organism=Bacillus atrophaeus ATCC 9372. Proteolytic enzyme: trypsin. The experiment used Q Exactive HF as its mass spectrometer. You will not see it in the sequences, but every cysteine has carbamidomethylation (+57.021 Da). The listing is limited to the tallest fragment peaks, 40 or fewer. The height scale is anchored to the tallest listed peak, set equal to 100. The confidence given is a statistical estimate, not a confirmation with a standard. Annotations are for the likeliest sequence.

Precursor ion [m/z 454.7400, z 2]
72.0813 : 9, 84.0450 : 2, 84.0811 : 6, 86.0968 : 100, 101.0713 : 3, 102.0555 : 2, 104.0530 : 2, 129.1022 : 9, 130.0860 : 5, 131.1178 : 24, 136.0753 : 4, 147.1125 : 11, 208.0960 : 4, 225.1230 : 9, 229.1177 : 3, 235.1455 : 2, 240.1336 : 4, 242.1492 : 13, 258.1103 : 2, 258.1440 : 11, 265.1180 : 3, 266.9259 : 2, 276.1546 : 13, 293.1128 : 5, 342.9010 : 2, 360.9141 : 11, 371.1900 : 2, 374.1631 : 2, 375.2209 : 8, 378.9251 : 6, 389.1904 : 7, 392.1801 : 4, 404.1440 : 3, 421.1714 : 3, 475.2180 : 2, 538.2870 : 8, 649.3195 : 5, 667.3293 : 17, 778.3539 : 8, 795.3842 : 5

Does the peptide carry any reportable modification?
The answer is no.

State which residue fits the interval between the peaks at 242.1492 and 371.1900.
Gap: 129.0408 | Match: glutamate (E) | Residue mass: 129.0426

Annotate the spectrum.
147.1125 y(1) +K, 276.1546 y(2) +E, 375.2209 y(3) +V, 538.2870 y(4) +Y, 667.3293 y(5) +E, 795.3842 y(6) +Q, 242.1492 b(2) +LQ, 371.1900 b(3) +E, 129.1022 y(1)-H2O, 130.0860 y(1)-NH3, 258.1440 y(2)-H2O, 649.3195 y(5)-H2O, 778.3539 y(6)-NH3, 389.1904 y(6)-H2O^2+, 225.1230 b(2)-NH3, 229.1177 int. VE, 258.1103 int. QE, 265.1180 int. EY-CO, 293.1128 int. EY, 392.1801 int. EYV, 421.1714 int. QEY, 72.0813 immonium V, 84.0450 immonium E-H2O, 84.0811 immonium K-NH3, 86.0968 immonium L/I, 101.0713 immonium Q, 102.0555 immonium E, 136.0753 immonium Y

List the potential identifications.
LQEYVEK
Probability: 0.99
Close rivals: none close